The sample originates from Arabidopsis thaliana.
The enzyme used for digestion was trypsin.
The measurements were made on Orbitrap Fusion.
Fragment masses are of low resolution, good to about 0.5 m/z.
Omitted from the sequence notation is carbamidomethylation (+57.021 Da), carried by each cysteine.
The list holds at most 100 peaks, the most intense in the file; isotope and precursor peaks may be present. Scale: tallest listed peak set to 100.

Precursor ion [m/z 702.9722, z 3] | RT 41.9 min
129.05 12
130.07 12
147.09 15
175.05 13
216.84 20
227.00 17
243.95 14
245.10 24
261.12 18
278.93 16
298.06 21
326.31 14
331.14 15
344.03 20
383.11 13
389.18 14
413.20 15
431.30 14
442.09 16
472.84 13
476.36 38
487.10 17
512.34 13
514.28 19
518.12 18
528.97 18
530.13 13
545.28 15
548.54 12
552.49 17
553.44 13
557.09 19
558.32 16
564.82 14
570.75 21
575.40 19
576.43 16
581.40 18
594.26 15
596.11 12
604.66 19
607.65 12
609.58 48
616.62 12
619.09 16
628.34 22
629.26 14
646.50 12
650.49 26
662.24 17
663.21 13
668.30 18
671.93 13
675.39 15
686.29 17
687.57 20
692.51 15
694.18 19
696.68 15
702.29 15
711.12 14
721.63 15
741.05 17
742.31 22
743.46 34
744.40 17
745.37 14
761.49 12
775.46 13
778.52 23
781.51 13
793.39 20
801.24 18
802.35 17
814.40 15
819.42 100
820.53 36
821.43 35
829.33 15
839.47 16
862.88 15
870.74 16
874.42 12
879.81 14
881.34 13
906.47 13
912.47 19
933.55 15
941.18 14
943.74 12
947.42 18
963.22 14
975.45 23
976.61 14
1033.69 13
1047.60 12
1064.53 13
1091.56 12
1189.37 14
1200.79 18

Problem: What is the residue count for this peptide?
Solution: Residue count: 19.

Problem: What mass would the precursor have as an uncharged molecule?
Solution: 2105.895 Da = 3 × (m/z − 1.00728).

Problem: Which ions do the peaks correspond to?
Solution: 147.09: y1 +K, 389.18: y3 +EI, 476.36: y4 +S, 575.40: y5 +V, 819.42: y7 +DE, 975.45: y9 +GV, 331.14: b3 +SEN, 557.09: b5 +PE, 628.34: b6 +A, 1189.37: b11, 742.31: b7-NH3, 820.53: y7 isotope, 976.61: y9 isotope

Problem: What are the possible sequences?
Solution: SENPEAMEEDGVDEVSEIK, probability 0.99

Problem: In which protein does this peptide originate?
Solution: Cell division control protein 48 homolog A (CDC48A, P54609), residues 718 to 736; it is shared, with other genes numbering 1.

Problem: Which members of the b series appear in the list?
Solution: b3, b5, b6 and b11.

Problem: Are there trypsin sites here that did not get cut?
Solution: No missed sites.